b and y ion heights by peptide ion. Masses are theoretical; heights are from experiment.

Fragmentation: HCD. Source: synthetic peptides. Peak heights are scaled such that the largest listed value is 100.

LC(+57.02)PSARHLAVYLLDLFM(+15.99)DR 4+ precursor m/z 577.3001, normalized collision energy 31
634.832   100% b11++
553.300   84% b10++
584.250   74% y4
812.361   54% y6
691.374   52% b12++
805.430   50% b14++
437.181   32% y3
697.334   28% y5
274.122   28% b2
503.766   28% b9++
292.628   13% y4++
925.445   12% y7
349.171   8% y5++
747.916   8% b13++
175.119   7% y1
290.146   7% y2
1105.594   6% b10
468.248   6% b8++
1006.525   4% b9
537.289   4% b14+++

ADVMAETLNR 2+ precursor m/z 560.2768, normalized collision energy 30
703.373   100% y6
834.414   65% y7
286.140   49% b3
632.336   45% y5
503.294   24% y4
187.071   12% b2
933.482   9% y8
402.246   7% y3
289.162   7% y2
417.180   7% b4
417.711   4% y7++
175.119   4% y1
488.217   4% b5
467.245   2% y8++
1048.509   1% y9
617.260   1% b6
718.308   1% b7
352.190   1% y6++
316.672   1% y5++

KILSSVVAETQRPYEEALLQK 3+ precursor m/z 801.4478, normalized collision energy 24
1081.079   100% y19++
1024.537   54% y18++
1137.621   38% y20++
887.970   32% y15++
242.186   23% b2
981.021   18% y17++
951.502   17% b17++
1008.044   16% b18++
838.436   15% y14++
355.270   14% b3
147.113   13% y1
275.171   13% y2
738.396   13% y12++
937.505   13% y16++
628.403   11% b6
388.255   11% y3
915.983   8% b16++
1064.586   6% b19++
656.883   6% b12++
442.302   5% b4
572.377   5% y5
727.471   4% b7
1090.578   4% y9
1128.615   4% b20++
802.918   4% y13++
851.462   3% b15++
529.334   3% b5
927.551   3% b9

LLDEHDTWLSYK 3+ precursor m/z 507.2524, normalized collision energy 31
647.291   100% y10++
703.833   95% y11++
147.113   51% y1
525.256   47% y8++
397.208   33% y3
912.446   26% y7
589.777   25% y9++
227.175   22% b2
608.304   21% b5
310.176   19% y2
199.108   15% y3++
696.372   12% y5